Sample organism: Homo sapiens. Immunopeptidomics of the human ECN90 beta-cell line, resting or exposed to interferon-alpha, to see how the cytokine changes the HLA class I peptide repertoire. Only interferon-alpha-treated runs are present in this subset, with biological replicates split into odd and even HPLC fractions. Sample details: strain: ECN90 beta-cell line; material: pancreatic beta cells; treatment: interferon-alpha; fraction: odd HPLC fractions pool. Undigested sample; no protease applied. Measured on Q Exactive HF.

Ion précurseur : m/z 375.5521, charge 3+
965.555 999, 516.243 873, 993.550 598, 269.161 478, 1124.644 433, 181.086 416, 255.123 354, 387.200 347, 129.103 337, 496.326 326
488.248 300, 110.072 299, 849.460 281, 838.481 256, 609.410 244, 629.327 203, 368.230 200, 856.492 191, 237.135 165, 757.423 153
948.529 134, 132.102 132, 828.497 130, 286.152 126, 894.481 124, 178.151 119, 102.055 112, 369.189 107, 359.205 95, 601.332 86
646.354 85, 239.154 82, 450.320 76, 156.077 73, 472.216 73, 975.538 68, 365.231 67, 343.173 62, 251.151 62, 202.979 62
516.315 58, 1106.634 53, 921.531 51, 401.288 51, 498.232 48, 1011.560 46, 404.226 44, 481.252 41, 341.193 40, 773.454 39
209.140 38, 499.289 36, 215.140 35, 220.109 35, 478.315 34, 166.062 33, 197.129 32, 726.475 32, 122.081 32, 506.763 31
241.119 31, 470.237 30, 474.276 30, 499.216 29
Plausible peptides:
1) RETELKVHL 0.99
PTMs: none
Calculated monoisotopic mass: 1123.6350 Da
Precursor error: -0.4 ppm
Bonds covered: 7 of 8
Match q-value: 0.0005
Protein match: Microtubule cross-linking factor 2 (MTCL2, O94964)
Protein's organism: Homo sapiens
Precursor neutral mass: 1123.634 Da
Order not fixed by the main ion series: R1-E2
Ions assigned: 102.055 = imm(E), 110.072 = imm(H), 132.102 = y1, 209.140 = int VH-CO, 237.135 = int VH, 251.151 = y2-H2O, 269.161 = y2, 286.152 = b2, 359.205 = a3, 365.231 = int KVH, 368.230 = y3, 369.189 = b3-H2O, 387.200 = b3, 478.315 = y4-H2O, 488.248 = a4, 496.326 = y4, 498.232 = b4-H2O, 499.216 = b4-NH3, 516.243 = b4, 601.332 = a5, 609.410 = y5, 629.327 = b5, 757.423 = b6, 828.497 = a7, 838.481 = b7-H2O, 856.492 = b7, 965.555 = a8, 975.538 = b8-H2O, 993.550 = b8, 1124.644 = p